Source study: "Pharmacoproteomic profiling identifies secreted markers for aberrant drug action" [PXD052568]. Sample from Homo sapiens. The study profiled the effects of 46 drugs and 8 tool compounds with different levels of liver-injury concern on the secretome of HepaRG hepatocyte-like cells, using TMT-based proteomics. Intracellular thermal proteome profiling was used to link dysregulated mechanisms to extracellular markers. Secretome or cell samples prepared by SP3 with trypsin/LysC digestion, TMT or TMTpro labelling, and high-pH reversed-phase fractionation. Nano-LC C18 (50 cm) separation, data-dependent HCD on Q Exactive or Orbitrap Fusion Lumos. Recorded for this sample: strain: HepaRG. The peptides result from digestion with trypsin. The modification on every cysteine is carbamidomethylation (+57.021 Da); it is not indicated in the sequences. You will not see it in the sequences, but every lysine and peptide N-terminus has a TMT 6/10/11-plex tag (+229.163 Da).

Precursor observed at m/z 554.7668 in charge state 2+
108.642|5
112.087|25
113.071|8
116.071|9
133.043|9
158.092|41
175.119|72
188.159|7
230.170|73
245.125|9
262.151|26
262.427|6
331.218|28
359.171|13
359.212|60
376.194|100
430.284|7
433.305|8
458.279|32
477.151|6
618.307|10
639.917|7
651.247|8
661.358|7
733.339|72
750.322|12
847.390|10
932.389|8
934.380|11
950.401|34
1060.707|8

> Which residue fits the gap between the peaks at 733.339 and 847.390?
That is a gap of 114.051, so it matches asparagine (N) (residue mass 114.043).

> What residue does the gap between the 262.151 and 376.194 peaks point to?
For a gap of 114.043, the match is asparagine (N), with residue mass 114.043.

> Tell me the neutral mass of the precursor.
1107.519 Da [(m/z − 1.00728) × 2].

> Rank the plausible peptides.
EVCDNSR [confident]

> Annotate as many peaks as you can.
175.119 y1+
262.151 y2+
376.194 y3+
651.247 y5+
750.322 y6+
359.212 b1+
458.279 b2+
618.307 b3+
733.339 b4+
847.390 b5+
158.092 y1-NH3+
245.125 y2-NH3+
359.171 y3-NH3+
331.218 a1+
430.284 a2+
112.087 immonium R-NH3
133.043 immonium C(cam)
230.170 cleaved tag